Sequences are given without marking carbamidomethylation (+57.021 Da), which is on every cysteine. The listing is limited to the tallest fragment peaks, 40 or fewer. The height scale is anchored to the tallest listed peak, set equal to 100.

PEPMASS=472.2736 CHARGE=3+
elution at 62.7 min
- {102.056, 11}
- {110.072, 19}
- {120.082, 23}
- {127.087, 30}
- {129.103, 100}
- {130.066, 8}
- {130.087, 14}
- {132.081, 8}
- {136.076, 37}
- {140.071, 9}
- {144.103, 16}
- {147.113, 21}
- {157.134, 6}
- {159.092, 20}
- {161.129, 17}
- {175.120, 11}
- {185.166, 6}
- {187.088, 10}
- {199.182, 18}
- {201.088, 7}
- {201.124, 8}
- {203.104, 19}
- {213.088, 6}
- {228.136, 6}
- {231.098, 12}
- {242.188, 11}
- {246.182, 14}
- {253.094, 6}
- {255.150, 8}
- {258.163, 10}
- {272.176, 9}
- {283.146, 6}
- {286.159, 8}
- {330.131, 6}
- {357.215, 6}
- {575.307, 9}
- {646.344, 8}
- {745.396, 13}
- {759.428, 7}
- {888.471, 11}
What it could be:
1. VWLKELAAEEVK: 99%
PTMs: none | Share of listed intensity explained: 43% | Bonds covered: 7 of 11 | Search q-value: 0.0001 | Residues whose order the peaks leave open: V1-W2, L3-K4, A8-E10
Interpreted peaks: imm. E (102.056) | y1-H2O+ (129.103) | y1-NH3+ (130.087) | y1+ (147.113) | imm. W (159.092) | y2+ (246.182) | a2+ (258.163) | b2+ (286.159) | AEE internal (330.131) | y3-H2O+ (357.215) | y5+ (575.307) | y6+ (646.344) | y7+ (759.428) | y8+ (888.471)

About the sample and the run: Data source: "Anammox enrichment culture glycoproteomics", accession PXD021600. Species in the dataset: Candidatus Kuenenia stuttgartensis and Candidatus Brocadia sapporoensis. Sample details: material: enrichment culture biomass. The digest was prepared with trypsin. MS/MS on Q Exactive, fragmentation by HCD.